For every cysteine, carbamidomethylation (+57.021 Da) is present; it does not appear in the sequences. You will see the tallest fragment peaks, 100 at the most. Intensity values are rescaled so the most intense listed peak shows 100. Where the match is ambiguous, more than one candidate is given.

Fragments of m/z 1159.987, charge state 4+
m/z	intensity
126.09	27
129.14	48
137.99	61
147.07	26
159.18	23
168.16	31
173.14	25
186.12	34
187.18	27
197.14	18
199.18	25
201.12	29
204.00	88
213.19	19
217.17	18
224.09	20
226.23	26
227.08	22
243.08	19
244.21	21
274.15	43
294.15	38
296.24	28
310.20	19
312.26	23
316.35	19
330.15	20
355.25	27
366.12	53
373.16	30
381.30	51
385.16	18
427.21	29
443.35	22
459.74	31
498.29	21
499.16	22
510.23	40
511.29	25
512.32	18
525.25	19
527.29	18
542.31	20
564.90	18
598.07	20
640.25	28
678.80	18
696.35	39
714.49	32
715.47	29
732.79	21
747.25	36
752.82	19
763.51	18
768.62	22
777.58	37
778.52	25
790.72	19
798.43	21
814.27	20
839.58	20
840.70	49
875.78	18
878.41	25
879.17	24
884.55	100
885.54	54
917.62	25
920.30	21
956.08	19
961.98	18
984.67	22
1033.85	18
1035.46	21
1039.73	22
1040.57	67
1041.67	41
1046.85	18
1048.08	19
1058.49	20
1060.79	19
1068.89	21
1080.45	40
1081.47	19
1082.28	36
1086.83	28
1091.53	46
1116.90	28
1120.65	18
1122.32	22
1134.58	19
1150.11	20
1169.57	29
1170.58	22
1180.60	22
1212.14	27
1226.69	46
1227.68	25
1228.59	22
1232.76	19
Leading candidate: DKETGTDGILAGSQEHDPGQGSSS[+79.9663]PEQAGS[+79.9663]PTEGEGVSTWESFK [30%]; or DKETGTDGILAGS[+79.9663]QEHDPGQGSSSPEQAGS[+79.9663]PTEGEGVSTWESFK [10%]; or DKETGTDGILAGSQEHDPGQGS[+79.9663]SSPEQAGS[+79.9663]PTEGEGVSTWESFK [5%]; or DKETGT[+79.9663]DGILAGSQEHDPGQGSSSPEQAGS[+79.9663]PTEGEGVSTWESFK [5%]
Explained peaks (best match): [(129.14, "y1-H2O"), (147.07, "y1"), (159.18, "imm. W"), (244.21, "b2"), (294.15, "y2"), (355.25, "b3-H2O"), (373.16, "b3"), (381.30, "y3"), (510.23, "y4"), (696.35, "y5"), (747.25, "b7"), (777.58, "y14++"), (884.55, "y7"), (885.54, "y7 iso1"), (1040.57, "y9"), (1041.67, "y9 iso1"), (1134.58, "b23++"), (1169.57, "y10"), (1170.58, "y10 iso1"), (1226.69, "y11"), (1227.68, "y11 iso1")]

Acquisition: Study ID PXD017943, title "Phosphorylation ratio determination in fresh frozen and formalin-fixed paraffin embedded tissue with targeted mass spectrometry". The biological source of the sample is Homo sapiens. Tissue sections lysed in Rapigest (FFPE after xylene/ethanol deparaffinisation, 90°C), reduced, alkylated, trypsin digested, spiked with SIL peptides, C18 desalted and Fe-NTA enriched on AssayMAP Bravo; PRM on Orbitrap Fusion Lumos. Measurements were performed with Orbitrap Fusion Lumos as the instrument. Expect fragment mass errors of up to 0.5 m/z.